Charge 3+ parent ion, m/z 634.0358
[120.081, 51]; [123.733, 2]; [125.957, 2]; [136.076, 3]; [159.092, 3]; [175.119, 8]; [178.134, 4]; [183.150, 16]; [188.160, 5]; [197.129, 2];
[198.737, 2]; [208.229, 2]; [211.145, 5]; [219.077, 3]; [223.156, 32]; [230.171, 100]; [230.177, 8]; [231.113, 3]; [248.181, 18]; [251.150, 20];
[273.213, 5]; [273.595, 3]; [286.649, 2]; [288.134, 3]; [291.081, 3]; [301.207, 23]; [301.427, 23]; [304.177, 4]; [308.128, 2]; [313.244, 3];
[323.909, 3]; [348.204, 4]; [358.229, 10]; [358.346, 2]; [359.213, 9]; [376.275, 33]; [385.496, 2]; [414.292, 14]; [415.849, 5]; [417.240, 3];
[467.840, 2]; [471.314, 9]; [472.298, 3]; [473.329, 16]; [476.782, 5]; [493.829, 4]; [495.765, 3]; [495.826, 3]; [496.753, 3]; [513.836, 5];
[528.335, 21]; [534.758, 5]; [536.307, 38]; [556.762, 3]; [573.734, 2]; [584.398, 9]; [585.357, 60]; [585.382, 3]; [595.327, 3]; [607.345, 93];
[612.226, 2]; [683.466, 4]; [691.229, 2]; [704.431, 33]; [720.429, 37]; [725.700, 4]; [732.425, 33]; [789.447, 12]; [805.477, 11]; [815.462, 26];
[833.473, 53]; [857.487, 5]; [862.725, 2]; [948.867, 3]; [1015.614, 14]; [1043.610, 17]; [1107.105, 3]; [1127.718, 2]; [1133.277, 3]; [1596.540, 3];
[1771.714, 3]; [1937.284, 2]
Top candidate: [TMT6plex]-ALNGFTPLHIAC[Carbamidomethyl]K[TMT6plex]
Certainty: 0.99
Modified residues: a TMT 6/10/11-plex tag on the N-terminus, carbamidomethylation on C12 and a TMT 6/10/11-plex tag on K13
Monoisotopic mass: 1899.0806 Da
Mass error: +2.6 ppm
Bonds covered: 11 of 12
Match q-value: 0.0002
Observed mass: 1899.086 Da
Residues whose order the peaks leave open: P7-L8
Explained peaks: 120.081 [immonium F], 183.150 [internal-PL-CO], 211.145 [internal-PL], 223.156 [internal-LH-CO], 230.171 [whole tag], 251.150 [internal-LH], 273.213 [a_1], 301.207 [b_1], 304.177 [y_3^2+], 348.204 [internal-PLH], 376.275 [y_1], 414.292 [b_2], 528.335 [b_3], 536.307 [y_2], 585.357 [b_4], 607.345 [y_3], 704.431 [a_5], 720.429 [y_4], 732.425 [b_5], 805.477 [a_6], 815.462 [b_6-H2O], 833.473 [b_6], 857.487 [y_5], 1015.614 [a_8], 1043.610 [b_8]

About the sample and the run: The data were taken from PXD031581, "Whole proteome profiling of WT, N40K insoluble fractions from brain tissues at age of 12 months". In terms of species, the sample is from Mus musculus. Protease for the digest: trypsin. MS instrument: Q Exactive HF | fragmentation: HCD.